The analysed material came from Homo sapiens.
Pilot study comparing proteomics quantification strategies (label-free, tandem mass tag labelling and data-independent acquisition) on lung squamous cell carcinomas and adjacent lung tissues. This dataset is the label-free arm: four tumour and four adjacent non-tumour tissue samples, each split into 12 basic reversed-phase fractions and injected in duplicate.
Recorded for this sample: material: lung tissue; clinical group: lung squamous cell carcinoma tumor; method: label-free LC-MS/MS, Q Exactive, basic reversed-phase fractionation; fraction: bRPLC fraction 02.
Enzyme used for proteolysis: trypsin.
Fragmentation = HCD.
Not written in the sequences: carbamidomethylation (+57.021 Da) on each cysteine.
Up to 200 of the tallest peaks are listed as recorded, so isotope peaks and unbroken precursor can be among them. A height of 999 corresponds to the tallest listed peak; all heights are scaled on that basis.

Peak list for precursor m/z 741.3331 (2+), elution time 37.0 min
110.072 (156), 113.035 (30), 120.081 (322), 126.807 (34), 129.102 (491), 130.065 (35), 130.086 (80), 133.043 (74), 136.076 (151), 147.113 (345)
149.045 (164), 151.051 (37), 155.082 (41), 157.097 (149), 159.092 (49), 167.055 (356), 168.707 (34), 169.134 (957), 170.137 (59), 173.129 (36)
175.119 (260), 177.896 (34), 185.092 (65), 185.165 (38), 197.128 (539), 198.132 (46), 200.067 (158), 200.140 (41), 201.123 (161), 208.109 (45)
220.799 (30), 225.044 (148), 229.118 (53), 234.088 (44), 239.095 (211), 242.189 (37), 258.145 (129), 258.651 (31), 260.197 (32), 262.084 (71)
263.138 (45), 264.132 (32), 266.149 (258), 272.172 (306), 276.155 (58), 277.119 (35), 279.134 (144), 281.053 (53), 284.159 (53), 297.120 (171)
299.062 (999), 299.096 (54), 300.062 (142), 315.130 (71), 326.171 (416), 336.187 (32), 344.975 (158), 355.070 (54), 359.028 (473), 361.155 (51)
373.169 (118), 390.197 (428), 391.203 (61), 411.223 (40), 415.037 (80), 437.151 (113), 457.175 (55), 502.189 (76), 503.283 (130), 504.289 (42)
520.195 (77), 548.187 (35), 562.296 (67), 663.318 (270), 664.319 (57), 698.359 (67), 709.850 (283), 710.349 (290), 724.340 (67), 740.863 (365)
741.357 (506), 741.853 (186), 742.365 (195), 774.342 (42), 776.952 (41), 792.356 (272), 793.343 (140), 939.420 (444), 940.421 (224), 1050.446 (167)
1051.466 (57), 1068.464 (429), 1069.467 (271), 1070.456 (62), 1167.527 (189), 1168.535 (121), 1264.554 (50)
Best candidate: (+43.01)-SSPVEFECINEK (secure)
Mods: carbamylation on the N-terminus; Chemical formula: C62H96N16O24S; Calculated mass: 1480.6504 Da; Explained intensity: 39%; Taxon: Homo sapiens; Measured neutral mass: 1480.652 Da; Order not shown by the fragments: S1-P3
What each peak is:
- y1, 147.113
- y2, 276.155
- y3, 390.197
- y4, 503.283
- y5, 663.318
- y6, 792.356
- y7, 939.420
- y8, 1068.464
- y9, 1167.527
- b3, 315.130
- y1-H2O, 129.102
- y1-NH3, 130.086
- y2-H2O, 258.145
- y3-NH3, 373.169
- y6-H2O, 774.342
- y8-H2O, 1050.446
- b2-H2O, 200.067
- b3-H2O, 297.120
- int(SPV-H2O), 266.149
- int(SPV), 284.159
- int(PVE), 326.171
- int(FEC), 437.151
- immonium F, 120.081
- immonium C(cam), 133.043
- y3 13C, 391.203
- y4 13C, 504.289
- y5 13C, 664.319
- y7 13C, 940.421
- y8 13C, 1069.467
- y9 13C, 1168.535